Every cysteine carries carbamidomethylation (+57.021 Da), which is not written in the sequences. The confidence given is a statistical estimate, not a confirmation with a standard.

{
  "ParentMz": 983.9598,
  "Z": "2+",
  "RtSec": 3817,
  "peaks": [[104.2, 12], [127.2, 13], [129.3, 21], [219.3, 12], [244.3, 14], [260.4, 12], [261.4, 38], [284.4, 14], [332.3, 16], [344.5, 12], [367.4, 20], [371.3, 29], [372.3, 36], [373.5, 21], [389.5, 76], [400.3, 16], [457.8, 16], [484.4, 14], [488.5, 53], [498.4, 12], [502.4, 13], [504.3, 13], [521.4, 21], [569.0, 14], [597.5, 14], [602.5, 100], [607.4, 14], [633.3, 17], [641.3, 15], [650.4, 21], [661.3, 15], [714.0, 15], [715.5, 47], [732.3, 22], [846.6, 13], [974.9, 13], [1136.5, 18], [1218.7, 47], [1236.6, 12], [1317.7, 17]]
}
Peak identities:
y5: 602.5
y3: 389.5
y4: 488.5
y6: 715.5
y10: 1218.7
y2: 261.4
y3-NH3: 372.3
y3-H2O: 371.3
b6-NH3: 732.3
y1-H2O: 129.3
b5: 650.4
b4: 521.4
b5-NH3: 633.3
y11: 1317.7
b3-H2O: 332.3
y2-NH3: 244.3
b4-NH3: 504.3
y7 or b7-H2O: 846.6
b2: 219.3
Call: MSMK(carb)EVDEQMLNVQNK
Match probability: 90%
Bond coverage: 9 of 15
Measured neutral mass: 1965.905 Da
Residues whose order the peaks leave open: M1-S2, M3-K4, D7-M10, N15-K16

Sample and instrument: The sample was taken from Mus musculus. Sample details: material: retina; genotype: RhoP23H/WT heterozygous; health: retinitis pigmentosa model (autosomal dominant). Peptides were generated by digestion with trypsin. Which instrument and fragmentation? Orbitrap Fusion Lumos and HCD. Fragment m/z values are accurate only to about 0.5.